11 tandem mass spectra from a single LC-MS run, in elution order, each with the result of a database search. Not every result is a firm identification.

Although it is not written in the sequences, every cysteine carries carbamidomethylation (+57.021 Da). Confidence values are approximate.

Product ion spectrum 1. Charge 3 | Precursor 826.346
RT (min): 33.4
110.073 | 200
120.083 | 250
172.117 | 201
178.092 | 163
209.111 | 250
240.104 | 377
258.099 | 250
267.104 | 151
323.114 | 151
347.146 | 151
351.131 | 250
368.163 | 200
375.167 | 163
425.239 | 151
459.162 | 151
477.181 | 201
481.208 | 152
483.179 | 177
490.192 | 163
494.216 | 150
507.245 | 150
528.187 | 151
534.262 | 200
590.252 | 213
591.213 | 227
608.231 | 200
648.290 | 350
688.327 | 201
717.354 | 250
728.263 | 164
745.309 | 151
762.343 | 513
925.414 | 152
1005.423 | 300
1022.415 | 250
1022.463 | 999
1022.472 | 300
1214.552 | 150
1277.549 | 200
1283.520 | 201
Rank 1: YSNENPNNFNTCPYNNN(+0.98)GNTK
How sure: 0.75
Not ruled out: YSNENPNNFNTCPYNNNGN(+0.98)TK [0.10]; something else [0.15]
Measured neutral mass: 2476.016 Da
Identified fragments (best match):
| m/z | ion |
|---|---|
| 534.262 | y5 |
| 648.290 | y6 |
| 762.343 | y7 |
| 925.414 | y8 |
| 1022.463 | y9 |
| 1283.520 | y11 |
| 608.231 | b5 |
| 745.309 | y7-NH3 |
| 1005.423 | y9-NH3 |
| 591.213 | b5-NH3 |
| 1277.549 | b11-H2O |
| 375.167 | internal PYN |
| 120.083 | immonium F |

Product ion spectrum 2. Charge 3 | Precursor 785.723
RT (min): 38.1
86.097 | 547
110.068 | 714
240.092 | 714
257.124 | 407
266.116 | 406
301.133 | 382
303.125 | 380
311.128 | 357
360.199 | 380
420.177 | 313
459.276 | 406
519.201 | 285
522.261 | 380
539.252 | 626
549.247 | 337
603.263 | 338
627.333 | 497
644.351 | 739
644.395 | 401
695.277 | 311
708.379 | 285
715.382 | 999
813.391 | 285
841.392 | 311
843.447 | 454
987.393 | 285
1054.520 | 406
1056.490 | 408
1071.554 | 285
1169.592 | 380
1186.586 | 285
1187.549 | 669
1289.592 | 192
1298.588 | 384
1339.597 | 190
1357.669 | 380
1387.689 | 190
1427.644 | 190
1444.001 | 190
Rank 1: NPISGSAVNSAGIDNN(+0.98)QANAVQGR
How sure: 0.60
Not ruled out: NPISGSAVNSAGIDN(+0.98)NQANAVQGR [0.20]; something else [0.20]
Measured neutral mass: 2354.147 Da
Identified fragments (best match):
| m/z | ion |
|---|---|
| 360.199 | y3 |
| 459.276 | y4 |
| 644.351 | y6 |
| 715.382 | y7 |
| 843.447 | y8 |
| 1187.549 | y11 |
| 1357.669 | y13 |
| 627.333 | y6-NH3 |
| 539.252 | b6-NH3 |
| 708.379 | b8-H2O |
| 257.124 | internal ANA |
| 86.097 | immonium L/I |

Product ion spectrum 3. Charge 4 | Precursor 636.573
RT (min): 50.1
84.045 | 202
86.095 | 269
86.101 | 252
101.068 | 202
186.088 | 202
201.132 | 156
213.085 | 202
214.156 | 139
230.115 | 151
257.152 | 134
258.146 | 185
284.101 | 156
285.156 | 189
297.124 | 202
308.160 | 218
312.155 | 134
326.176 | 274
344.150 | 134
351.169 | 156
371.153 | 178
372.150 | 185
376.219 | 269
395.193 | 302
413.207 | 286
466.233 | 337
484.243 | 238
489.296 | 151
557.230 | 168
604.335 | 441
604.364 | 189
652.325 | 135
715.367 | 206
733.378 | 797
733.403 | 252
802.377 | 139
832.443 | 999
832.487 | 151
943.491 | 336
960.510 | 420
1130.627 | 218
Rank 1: no confident match
Measured neutral mass: 2542.263 Da

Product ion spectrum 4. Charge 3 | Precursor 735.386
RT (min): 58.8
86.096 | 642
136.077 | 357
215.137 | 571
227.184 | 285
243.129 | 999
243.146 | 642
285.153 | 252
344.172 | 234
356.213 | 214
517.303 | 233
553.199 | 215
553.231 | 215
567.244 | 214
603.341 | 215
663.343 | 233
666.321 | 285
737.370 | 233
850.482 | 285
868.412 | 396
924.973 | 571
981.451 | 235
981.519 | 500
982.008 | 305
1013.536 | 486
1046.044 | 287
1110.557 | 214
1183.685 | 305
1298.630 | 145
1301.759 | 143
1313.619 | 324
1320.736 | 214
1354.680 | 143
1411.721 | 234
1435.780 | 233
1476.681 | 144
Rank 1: IELIGNEN(+0.98)HGLYLADQYIK
How sure: 0.40
Not ruled out: IELIGN(+0.98)ENHGLYLADQYIK [0.25]; something else [0.35]
Measured neutral mass: 2203.136 Da
Identified fragments (best match):
| m/z | ion |
|---|---|
| 737.370 | y6 |
| 850.482 | y7 |
| 1013.536 | y8 |
| 1320.736 | y11 |
| 868.412 | y15++ |
| 924.973 | y16++ |
| 981.519 | y17++ |
| 1046.044 | y18++ |
| 356.213 | b3 |
| 1354.680 | b12 |
| 215.137 | a2 |
| 86.096 | immonium L/I |
| 136.077 | immonium Y |

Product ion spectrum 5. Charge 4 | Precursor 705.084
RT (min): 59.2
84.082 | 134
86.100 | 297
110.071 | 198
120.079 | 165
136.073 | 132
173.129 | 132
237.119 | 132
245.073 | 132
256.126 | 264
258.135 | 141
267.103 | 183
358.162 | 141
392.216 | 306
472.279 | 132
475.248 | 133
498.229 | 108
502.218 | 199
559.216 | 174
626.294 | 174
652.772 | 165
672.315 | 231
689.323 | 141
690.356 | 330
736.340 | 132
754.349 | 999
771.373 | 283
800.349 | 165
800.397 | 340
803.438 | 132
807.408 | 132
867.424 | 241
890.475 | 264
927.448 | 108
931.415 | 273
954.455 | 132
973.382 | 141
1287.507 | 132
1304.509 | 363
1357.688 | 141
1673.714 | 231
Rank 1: CGGHFIQMEDEISGISVSLGASM(+15.99)SGTK via the M+3 peak
How sure: 0.90
Theoretical neutral mass: 2813.2670 Da
Measured neutral mass: 2816.307 Da (M+3 peak)
Identified fragments:
| m/z | ion |
|---|---|
| 392.216 | y4 |
| 626.294 | y6 |
| 754.349 | y8 |
| 867.424 | y9 |
| 954.455 | y10 |
| 559.216 | b5 |
| 800.349 | b7 |
| 1304.509 | b11 |
| 736.340 | y8-H2O |
| 690.356 | y15-H2O++ |
| 358.162 | internal DEI |
| 84.082 | immonium K-NH3 |
| 110.071 | immonium H |
| 120.079 | immonium F |

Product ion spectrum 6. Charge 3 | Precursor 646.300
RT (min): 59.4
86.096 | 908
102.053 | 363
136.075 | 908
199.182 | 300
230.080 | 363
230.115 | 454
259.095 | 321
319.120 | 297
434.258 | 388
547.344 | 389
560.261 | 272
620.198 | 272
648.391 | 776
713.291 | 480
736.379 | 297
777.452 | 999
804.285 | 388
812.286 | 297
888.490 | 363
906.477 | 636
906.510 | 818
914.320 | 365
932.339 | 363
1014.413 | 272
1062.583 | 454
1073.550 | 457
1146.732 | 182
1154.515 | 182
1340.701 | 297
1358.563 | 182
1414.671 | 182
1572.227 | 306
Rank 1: N(+0.98)NWGNGCAGVEETLSSLK
How sure: 0.60
Not ruled out: NN(+0.98)WGNGCAGVEETLSSLK [0.25]; NNWGN(+0.98)GCAGVEETLSSLK [0.05]
Measured neutral mass: 1935.878 Da
Identified fragments (best match):
| m/z | ion |
|---|---|
| 434.258 | y4 |
| 547.344 | y5 |
| 648.391 | y6 |
| 906.477 | y8 |
| 1062.583 | y10 |
| 230.080 | b2 |
| 804.285 | b7 |
| 932.339 | b9 |
| 914.320 | b9-H2O |
| 86.096 | immonium L/I |

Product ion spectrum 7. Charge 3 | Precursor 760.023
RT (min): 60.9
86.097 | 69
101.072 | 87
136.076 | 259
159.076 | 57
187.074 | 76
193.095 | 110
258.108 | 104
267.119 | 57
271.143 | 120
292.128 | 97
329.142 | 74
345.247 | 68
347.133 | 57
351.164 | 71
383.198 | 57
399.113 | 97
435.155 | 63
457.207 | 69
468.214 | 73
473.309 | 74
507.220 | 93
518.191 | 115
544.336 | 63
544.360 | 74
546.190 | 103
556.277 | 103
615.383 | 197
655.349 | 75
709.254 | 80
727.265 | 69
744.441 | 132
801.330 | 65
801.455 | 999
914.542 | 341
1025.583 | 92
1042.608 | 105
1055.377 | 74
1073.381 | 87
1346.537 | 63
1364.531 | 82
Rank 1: EDDGFYMSAGYQIGEAAQVVK
How sure: 0.90
Theoretical neutral mass: 2277.0260 Da
Measured neutral mass: 2277.047 Da
Identified fragments:
| m/z | ion |
|---|---|
| 345.247 | y3 |
| 473.309 | y4 |
| 544.336 | y5 |
| 615.383 | y6 |
| 744.441 | y7 |
| 801.455 | y8 |
| 914.542 | y9 |
| 1042.608 | y10 |
| 727.265 | b6 |
| 1073.381 | b10 |
| 1364.531 | b12 |
| 1025.583 | y10-NH3 |
| 399.113 | b4-H2O |
| 546.190 | b5-H2O |
| 709.254 | b6-H2O |
| 1055.377 | b10-H2O |
| 159.076 | internal SA |
| 187.074 | internal GE |
| 258.108 | internal GEA |
| 271.143 | internal AAQ |
| 292.128 | internal YQ |
| 435.155 | internal DDGF |
| 86.097 | immonium L/I |
| 101.072 | immonium Q |
| 136.076 | immonium Y |

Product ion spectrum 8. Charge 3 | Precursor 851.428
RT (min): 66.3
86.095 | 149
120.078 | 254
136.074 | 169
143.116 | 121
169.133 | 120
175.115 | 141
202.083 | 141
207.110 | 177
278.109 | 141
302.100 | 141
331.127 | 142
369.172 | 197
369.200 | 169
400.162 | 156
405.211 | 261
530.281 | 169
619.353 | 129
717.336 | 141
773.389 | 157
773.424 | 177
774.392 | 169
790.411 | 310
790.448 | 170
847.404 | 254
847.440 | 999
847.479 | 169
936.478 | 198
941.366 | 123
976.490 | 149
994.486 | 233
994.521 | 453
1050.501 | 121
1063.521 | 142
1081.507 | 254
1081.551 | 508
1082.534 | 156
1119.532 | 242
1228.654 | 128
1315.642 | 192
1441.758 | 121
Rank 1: GIPVGESGFIYNSFSFGGNTLTER via the M+3 peak
How sure: 0.85
Not ruled out: something else [0.15]
Theoretical neutral mass: 2548.2234 Da
Measured neutral mass: 2551.262 Da (M+3 peak)
Identified fragments:
| m/z | ion |
|---|---|
| 405.211 | y3 |
| 619.353 | y5 |
| 790.411 | y7 |
| 847.440 | y8 |
| 994.486 | y9 |
| 1081.507 | y10 |
| 1315.642 | y12 |
| 773.389 | y7-NH3 |
| 976.490 | y9-H2O |
| 1063.521 | y10-H2O |
| 143.116 | a2 |
| 331.127 | internal GESG |
| 86.095 | immonium L/I |
| 136.074 | immonium Y |
| 774.392 | y7-NH3 13C |

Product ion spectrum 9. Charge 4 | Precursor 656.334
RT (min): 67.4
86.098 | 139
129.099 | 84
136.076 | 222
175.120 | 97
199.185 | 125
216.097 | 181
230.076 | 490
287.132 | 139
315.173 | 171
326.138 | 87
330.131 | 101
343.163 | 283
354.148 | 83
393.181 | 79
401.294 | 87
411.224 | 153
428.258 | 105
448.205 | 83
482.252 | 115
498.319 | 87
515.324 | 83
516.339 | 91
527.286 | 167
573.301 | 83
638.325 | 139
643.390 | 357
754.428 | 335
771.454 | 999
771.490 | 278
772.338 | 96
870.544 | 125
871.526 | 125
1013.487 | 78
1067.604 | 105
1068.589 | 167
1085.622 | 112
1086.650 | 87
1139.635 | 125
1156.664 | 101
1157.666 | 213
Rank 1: NN(+0.98)ILAQSGSYAMSQANTVQQNILR
How sure: 0.55
Not ruled out: N(+0.98)NILAQSGSYAMSQANTVQQNILR [0.35]
Measured neutral mass: 2621.307 Da
Identified fragments (best match):
| m/z | ion |
|---|---|
| 175.120 | y1 |
| 401.294 | y3 |
| 515.324 | y4 |
| 643.390 | y5 |
| 771.454 | y6 |
| 1085.622 | y9 |
| 1156.664 | y10 |
| 230.076 | b2 |
| 343.163 | b3 |
| 527.286 | b5 |
| 754.428 | y6-NH3 |
| 1067.604 | y9-H2O |
| 1068.589 | y9-NH3 |
| 1139.635 | y10-NH3 |
| 326.138 | b3-NH3 |
| 638.325 | b6-NH3 |
| 315.173 | a3 |
| 216.097 | internal QS |
| 86.098 | immonium L/I |
| 136.076 | immonium Y |

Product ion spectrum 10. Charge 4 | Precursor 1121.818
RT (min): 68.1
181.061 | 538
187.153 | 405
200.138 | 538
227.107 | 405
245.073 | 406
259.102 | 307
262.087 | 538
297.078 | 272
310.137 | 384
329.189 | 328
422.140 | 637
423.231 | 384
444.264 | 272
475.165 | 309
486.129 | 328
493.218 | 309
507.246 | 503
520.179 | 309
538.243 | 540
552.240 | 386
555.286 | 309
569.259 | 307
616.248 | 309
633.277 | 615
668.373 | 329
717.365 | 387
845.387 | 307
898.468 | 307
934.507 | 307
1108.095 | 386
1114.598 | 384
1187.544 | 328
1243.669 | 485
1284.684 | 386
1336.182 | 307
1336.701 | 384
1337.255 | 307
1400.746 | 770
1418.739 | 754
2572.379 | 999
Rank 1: NM(+15.99)SGNLPETINIYGYEVSGNVQYKNFVGTFSVARSWPTAR via the M+1 peak
How sure: 0.55
Not ruled out: something else [0.45]
Measured neutral mass: 4483.243 Da (M+1 peak)
Identified fragments:
| m/z | ion |
|---|---|
| 444.264 | y4 |
| 717.365 | y6 |
| 898.468 | y16++ |
| 1108.095 | y19++ |
| 1336.182 | y24++ |
| 1400.746 | y25++ |
| 262.087 | b2 |
| 520.179 | b5 |
| 633.277 | b6 |
| 1187.544 | b11 |
| 329.189 | y3-H2O |
| 1418.739 | y13-NH3 |
| 616.248 | b6-NH3 |

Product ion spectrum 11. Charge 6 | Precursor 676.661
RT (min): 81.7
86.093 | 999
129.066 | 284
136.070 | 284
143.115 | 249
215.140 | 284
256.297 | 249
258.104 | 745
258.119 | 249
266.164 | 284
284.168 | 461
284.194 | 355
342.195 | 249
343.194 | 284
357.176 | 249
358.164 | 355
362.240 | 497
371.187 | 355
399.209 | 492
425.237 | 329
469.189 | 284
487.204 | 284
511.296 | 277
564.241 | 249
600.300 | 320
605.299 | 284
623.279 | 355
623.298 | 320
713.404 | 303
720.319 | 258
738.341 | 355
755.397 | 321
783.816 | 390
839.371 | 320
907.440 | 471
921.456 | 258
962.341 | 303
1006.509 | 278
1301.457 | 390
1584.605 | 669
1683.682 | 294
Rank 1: GAEIVLDGVEYMVLELEDILGIVGSGSCCHTN(+0.98)SHDHK
How sure: 0.85
Not ruled out: something else [0.15]
Theoretical neutral mass: 4053.8758 Da
Measured neutral mass: 4053.922 Da
Identified fragments:
| m/z | ion |
|---|---|
| 284.168 | y2 |
| 623.298 | y5 |
| 839.371 | y7 |
| 1584.605 | y14 |
| 1683.682 | y15 |
| 129.066 | b2 |
| 258.104 | b3 |
| 371.187 | b4 |
| 755.397 | b8 |
| 266.164 | y2-H2O |
| 720.319 | y6-H2O |
| 358.164 | internal LED |
| 487.204 | internal ELED |

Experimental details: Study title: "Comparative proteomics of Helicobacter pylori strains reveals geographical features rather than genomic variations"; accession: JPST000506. The sample: organism: Helicobacter pylori. Digest: trypsin.